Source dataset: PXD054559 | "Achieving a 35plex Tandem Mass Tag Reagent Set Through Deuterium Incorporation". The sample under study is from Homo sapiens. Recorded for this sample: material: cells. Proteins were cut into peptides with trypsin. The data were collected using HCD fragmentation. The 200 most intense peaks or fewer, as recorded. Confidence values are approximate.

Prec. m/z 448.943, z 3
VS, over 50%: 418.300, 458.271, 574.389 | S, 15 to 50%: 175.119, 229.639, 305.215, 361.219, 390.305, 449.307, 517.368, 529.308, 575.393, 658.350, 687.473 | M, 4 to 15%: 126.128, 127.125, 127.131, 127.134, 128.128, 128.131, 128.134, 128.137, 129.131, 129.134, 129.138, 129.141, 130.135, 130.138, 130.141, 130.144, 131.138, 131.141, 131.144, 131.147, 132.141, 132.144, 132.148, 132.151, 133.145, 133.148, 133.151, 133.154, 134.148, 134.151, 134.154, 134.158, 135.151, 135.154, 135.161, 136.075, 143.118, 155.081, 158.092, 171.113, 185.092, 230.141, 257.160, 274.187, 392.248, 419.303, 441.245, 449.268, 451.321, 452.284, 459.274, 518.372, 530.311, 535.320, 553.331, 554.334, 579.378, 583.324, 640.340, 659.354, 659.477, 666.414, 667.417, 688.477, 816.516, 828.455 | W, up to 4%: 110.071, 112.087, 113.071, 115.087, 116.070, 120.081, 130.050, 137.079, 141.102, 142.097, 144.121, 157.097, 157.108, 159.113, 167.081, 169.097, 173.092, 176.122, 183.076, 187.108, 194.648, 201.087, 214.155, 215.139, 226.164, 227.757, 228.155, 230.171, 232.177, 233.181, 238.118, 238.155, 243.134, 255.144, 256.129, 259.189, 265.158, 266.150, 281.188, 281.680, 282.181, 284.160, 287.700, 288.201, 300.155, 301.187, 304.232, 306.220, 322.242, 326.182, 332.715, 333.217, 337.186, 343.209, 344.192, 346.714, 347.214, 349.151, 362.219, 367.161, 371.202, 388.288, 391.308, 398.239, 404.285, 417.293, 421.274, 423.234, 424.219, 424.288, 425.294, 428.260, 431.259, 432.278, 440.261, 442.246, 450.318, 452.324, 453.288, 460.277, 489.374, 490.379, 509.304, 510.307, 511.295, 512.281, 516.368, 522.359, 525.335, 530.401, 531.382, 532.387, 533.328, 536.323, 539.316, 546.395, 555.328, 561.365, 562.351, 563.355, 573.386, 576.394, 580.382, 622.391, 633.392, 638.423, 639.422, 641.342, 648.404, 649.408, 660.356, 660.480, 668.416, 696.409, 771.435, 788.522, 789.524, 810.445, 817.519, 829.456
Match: (tmtpro)-LVGLEAPSVR 99%
Formula: C54[13C]7H106N14[15N]2O17 | Calculated monoisotopic mass: 1343.8097 Da | Share of listed intensity explained: 80% | Protein: Retinol dehydrogenase 13 (RDH13, Q8NBN7) | Protein positions: 316-325 | Species: Homo sapiens | Observed mass: 1343.807 Da | Order not shown by the fragments: none
Marked peaks: 574.389 (b3) | 458.271 (y4) | 418.300 (b1) | 529.308 (y5) | 658.350 (y6) | 229.639 (y4(2+)) | 687.473 (b4) | 517.368 (b2) | 175.119 (y1) | 575.393 (b3 13C) | 361.219 (y3) | 390.305 (a1) | 305.215 (cleaved tag) | 441.245 (y4-NH3) | 459.274 (y4 13C) | 143.118 (internal GL-CO) | 816.516 (b5) | 659.477 (a4) | 640.340 (y6-H2O) | 530.311 (y5 13C) | 659.354 (y6 13C) | 133.145 (reporter ion) | 419.303 (b1 13C) | 688.477 (b4 13C) | 132.148 (reporter ion) | 134.148 (reporter ion) | 132.141 (reporter ion) | 132.144 (reporter ion) | 132.151 (reporter ion) | 134.151 (reporter ion) | 133.148 (reporter ion) | 135.161 (reporter ion) | 133.151 (reporter ion) | 128.134 (reporter ion) | 131.144 (reporter ion) | 134.158 (reporter ion) | 131.147 (reporter ion) | 126.128 (reporter ion) | 134.154 (reporter ion) | 127.131 (reporter ion) | 828.455 (y8) | 185.092 (internal PS) | 130.141 (reporter ion) | 131.138 (reporter ion) | 130.144 (reporter ion) | 133.154 (reporter ion) | 129.141 (reporter ion) | 135.154 (reporter ion) | 128.137 (reporter ion) | 127.134 (reporter ion) | 230.141 (y4(2+) 13C) | 131.141 (reporter ion) | 130.135 (reporter ion) | 129.134 (reporter ion) | 128.131 (reporter ion) | 128.128 (reporter ion) | 257.160 (y2-NH3) | 135.151 (reporter ion) | 130.138 (reporter ion) | 129.131 (reporter ion) | 127.125 (reporter ion) | 518.372 (b2 13C) | 158.092 (y1-NH3) | 274.187 (y2) | 171.113 (internal GL) | 129.138 (reporter ion) | 173.092 (internal EA-CO) | 167.081 (internal PS-H2O) | 817.519 (b5 13C) | 344.192 (y3-NH3) | 159.113 (internal SV-CO) | 266.150 (internal PSV-H2O) | 641.342 (y6-H2O 13C) | 440.261 (y4-H2O) | 243.134 (internal LE) | 489.374 (a2) | 157.097 (internal VG) | 512.281 (y5-NH3) | 187.108 (internal SV) | 284.160 (internal PSV) | 215.139 (internal LE-CO) | 660.480 (a4 13C) | 141.102 (internal AP-CO) | 391.308 (a1 13C) | 829.456 (y8 13C) | 169.097 (internal AP) | 183.076 (internal EA-H2O) | 788.522 (a5) | 442.246 (y4-NH3 13C) | 771.435 (y7) | 362.219 (y3 13C) | 112.087 (Imm-R-NH3) | 511.295 (y5-H2O) | 576.394 (b3 13C2) | 256.129 (internal APS) | 300.155 (internal GLE) | 265.158 (y5(2+)) | 306.220 (cleaved tag 13C) | 201.087 (internal EA) | 546.395 (a3) | 810.445 (y8-H2O) | 660.356 (y6 13C2) | 144.121 (internal GL-CO 13C) | 789.524 (a5 13C) | 460.277 (y4 13C2) | 157.108 (y1-H2O) | 490.379 (a2 13C) | 343.209 (y3-H2O) | 176.122 (y1 13C) | 238.118 (internal APS-H2O)